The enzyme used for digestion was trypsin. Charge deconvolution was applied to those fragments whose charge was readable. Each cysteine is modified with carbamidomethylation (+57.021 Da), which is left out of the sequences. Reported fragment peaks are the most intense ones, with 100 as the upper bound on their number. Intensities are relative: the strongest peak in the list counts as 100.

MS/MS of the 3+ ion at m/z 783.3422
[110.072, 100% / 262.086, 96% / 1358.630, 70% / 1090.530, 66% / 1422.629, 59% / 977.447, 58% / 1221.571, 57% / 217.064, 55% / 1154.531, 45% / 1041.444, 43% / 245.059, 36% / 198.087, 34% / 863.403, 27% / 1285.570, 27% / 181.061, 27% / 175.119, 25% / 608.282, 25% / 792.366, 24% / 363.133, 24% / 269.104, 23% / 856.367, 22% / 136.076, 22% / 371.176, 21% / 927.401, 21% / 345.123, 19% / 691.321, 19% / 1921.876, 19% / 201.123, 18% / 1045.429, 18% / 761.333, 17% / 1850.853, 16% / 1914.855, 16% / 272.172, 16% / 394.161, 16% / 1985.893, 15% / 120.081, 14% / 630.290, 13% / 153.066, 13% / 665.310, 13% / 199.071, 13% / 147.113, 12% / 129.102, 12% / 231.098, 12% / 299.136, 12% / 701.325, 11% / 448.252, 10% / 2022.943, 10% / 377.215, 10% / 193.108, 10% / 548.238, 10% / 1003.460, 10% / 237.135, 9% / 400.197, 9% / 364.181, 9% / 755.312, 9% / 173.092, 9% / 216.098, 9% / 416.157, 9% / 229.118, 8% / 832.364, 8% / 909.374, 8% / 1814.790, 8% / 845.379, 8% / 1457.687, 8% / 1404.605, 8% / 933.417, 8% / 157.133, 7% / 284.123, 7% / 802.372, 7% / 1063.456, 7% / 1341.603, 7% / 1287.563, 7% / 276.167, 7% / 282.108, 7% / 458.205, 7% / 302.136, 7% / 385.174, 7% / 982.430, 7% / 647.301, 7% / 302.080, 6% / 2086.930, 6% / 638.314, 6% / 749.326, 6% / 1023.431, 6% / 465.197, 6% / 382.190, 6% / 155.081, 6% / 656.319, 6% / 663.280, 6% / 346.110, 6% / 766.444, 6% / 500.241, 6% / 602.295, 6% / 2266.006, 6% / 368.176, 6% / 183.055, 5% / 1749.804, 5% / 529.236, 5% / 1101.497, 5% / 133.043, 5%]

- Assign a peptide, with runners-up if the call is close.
  M(ox)NTATEYVHMLNATM(ox)CATTR (prob. 0.99)

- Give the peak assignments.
  110.072 -> immonium H | 262.086 -> b2 | 1358.630 -> y12-CH4SO | 1090.530 -> y10-CH4SO | 1422.629 -> y12 | 977.447 -> y9-CH4SO | 1221.571 -> y11-CH4SO | 1154.531 -> y10 | 1041.444 -> y9 | 245.059 -> b2-NH3 | 198.087 -> b2-CH4SO | 863.403 -> y8-CH4SO | 1285.570 -> y11 | 175.119 -> y1 | 608.282 -> y5 | 792.366 -> y7-CH4SO | 363.133 -> b3 | 856.367 -> y7 | 136.076 -> immonium Y | 927.401 -> y8 | 345.123 -> b3-H2O | 691.321 -> y6-CH4SO | 1850.853 -> y16-CH4SO | 1914.855 -> y16 | 394.161 -> internal TEY | 1985.893 -> y17 | 231.098 -> internal TE | 299.136 -> b3-CH4SO | 448.252 -> y4 | 2022.943 -> y18-CH4SO | 377.215 -> y3 | 237.135 -> internal VH | 400.197 -> internal YVH | 755.312 -> y6 | 173.092 -> internal TA | 216.098 -> internal NT | 416.157 -> b4-H2O | 909.374 -> b8-NH3 | 1404.605 -> b12-NH3 | 284.123 -> internal ATE-H2O | 1063.456 -> b9 | 276.167 -> y2 | 302.136 -> internal ATE | 2086.930 -> y18 | 1023.431 -> y9-H2O | 465.197 -> internal ATEY | 382.190 -> internal HML | 155.081 -> internal TA-H2O | 346.110 -> b3-NH3 | 368.176 -> internal VHM | 1749.804 -> y15-CH4SO | 133.043 -> immonium C(cam)